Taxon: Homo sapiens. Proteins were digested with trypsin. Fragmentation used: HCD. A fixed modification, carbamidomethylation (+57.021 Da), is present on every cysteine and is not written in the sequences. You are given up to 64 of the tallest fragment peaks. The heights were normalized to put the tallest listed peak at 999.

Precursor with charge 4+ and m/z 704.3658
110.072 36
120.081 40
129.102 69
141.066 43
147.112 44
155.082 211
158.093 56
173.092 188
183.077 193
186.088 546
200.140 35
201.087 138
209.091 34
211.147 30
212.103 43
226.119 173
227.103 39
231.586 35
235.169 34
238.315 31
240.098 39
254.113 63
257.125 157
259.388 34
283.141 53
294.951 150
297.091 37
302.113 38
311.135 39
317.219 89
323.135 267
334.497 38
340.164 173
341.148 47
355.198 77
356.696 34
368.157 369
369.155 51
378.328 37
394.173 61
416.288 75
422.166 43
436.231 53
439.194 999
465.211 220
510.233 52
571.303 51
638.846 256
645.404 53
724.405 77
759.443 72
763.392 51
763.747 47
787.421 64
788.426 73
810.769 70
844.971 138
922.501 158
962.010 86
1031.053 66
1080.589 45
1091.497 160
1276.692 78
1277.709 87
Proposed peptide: EAANAANIHSFIEGLPEKYNTQVGLK
Certainty: 90%
Could also be: n/a
Molecular formula: C125H196N34O40; Calculated monoisotopic mass: 2813.4348 Da; Mass error: -0.3 ppm; Bond coverage: 11 of 25; Protein's organism: Homo sapiens; Observed mass: 2813.434 Da; Residues the ladder does not order: E1-A2, A3-H9, S10-F11, E13-L15, P16-K18, T21-Q22, G24-L25
Fragment matches:
147.112	y1
317.219	y3
416.288	y4
645.404	y6
759.443	y7
922.501	y8
1276.692	y11
638.846	y11^2
788.426	y14^2
844.971	y15^2
962.010	y17^2
201.087	b2
129.102	y1-H2O
183.077	b2-H2O
254.113	b3-H2O
368.157	b4-H2O
439.194	b5-H2O
510.233	b6-H2O
173.092	a2
158.093	int(AN-CO)
186.088	int(AN)
209.091	int(PE-H2O)
227.103	int(PE)
257.125	int(AAN)
355.198	int(PEK)
436.231	int(ANIH)
110.072	imm(H)
120.081	imm(F)